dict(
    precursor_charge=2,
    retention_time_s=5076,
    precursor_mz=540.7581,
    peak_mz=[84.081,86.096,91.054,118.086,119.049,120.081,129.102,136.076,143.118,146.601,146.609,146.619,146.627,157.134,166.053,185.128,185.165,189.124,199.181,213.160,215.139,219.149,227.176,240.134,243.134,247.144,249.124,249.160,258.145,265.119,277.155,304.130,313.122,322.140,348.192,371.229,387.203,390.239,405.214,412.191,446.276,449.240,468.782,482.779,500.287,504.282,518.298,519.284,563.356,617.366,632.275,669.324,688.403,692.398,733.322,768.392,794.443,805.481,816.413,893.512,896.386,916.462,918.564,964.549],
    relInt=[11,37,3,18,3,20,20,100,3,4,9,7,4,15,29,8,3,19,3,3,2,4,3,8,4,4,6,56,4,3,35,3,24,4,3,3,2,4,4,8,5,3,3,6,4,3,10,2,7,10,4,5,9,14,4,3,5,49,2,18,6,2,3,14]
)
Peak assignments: 86.096 -> immonium L/I | 120.081 -> immonium F | 136.076 -> immonium Y | 157.134 -> a2 | 166.053 -> y1 | 185.128 -> b2 | 249.124 -> y2-CH4SO | 304.130 -> int YTG-H2O | 313.122 -> y2 | 322.140 -> int YTG | 348.192 -> b3 | 412.191 -> y3 | 449.240 -> b4 | 632.275 -> y5 | 669.324 -> b6 | 733.322 -> y6 | 768.392 -> b7 | 896.386 -> y7
Peptide matches:
1. ALYTGYVFM[+15.9949] | 99%
Molecular formula: C52H73N9O14S; Monoisotopic mass: 1079.4998 Da; Bond coverage: 6 of 8; Taxon: Homo sapiens; Neutral mass: 1079.502 Da; Stretches of unproven order: A1-L2, G5-Y6
Another precursor seems to contribute: YLLEKFVAV, charge 2, m/z 541.32; its peaks: 118.086 -> y1 | 189.124 -> y2 | 277.155 -> b2 | 390.239 -> b3 | 519.284 -> b4 | 563.356 -> y5 | 692.398 -> y6 | 794.443 -> b6 | 805.481 -> y7 | 893.512 -> b7 | 918.564 -> y8 | 964.549 -> b8

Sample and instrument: The biological source of the sample is Homo sapiens. Recorded for this sample: run type: fraction series; strain: SK-N-MC expressing HLA-A*02:01; material: cells; health: Ewing sarcoma; treatment: interferon gamma; dose: 100 IU/mL; time: 24 h; extract: HLA class I peptides (bb7.2 immunoprecipitation); fraction: 2. Data were acquired on peptides that had not been treated with a protease. Instrument and fragmentation method: Orbitrap Fusion, HCD.